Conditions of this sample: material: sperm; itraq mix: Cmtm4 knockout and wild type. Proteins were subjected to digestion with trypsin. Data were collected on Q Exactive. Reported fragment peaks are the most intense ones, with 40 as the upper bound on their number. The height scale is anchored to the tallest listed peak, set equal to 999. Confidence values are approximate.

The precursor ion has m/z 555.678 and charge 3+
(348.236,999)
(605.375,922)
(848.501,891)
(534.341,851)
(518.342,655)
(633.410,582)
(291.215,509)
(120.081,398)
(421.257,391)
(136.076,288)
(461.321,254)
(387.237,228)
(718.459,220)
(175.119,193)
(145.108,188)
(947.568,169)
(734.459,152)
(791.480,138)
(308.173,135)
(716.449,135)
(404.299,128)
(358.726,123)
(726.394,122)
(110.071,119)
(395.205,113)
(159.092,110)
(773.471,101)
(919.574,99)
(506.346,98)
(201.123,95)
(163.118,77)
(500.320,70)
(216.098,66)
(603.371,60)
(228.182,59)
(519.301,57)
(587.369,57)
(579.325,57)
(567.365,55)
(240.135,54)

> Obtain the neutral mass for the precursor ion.
Take the m/z, subtract 1.00728, multiply what remains by 3, and you get 1664.012 Da.

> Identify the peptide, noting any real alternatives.
[iTRAQ4plex]-YILVTGGVISGIGK[iTRAQ4plex]
Match confidence: 99%

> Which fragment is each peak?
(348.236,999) [y2]
(605.375,922) [y5]
(848.501,891) [b7]
(534.341,851) [b3]
(518.342,655) [y4]
(633.410,582) [b4]
(291.215,509) [y1]
(120.081,398) [?]
(421.257,391) [b2]
(136.076,288) [immonium Y]
(461.321,254) [y3]
(387.237,228) [?]
(718.459,220) [y6]
(175.119,193) [?]
(145.108,188) [tag ion]
(947.568,169) [b8]
(734.459,152) [b5]
(791.480,138) [b6]
(308.173,135) [b1]
(716.449,135) [b5-H2O]
(404.299,128) [?]
(358.726,123) [?]
(726.394,122) [?]
(110.071,119) [?]
(395.205,113) [?]
(159.092,110) [?]
(773.471,101) [b6-H2O]
(919.574,99) [a8]
(506.346,98) [a3]
(201.123,95) [int. VT]
(163.118,77) [?]
(500.320,70) [?]
(216.098,66) [int. TGG]
(603.371,60) [?]
(228.182,59) [?]
(519.301,57) [?]
(587.369,57) [y5-H2O]
(579.325,57) [?]
(567.365,55) [?]
(240.135,54) [?]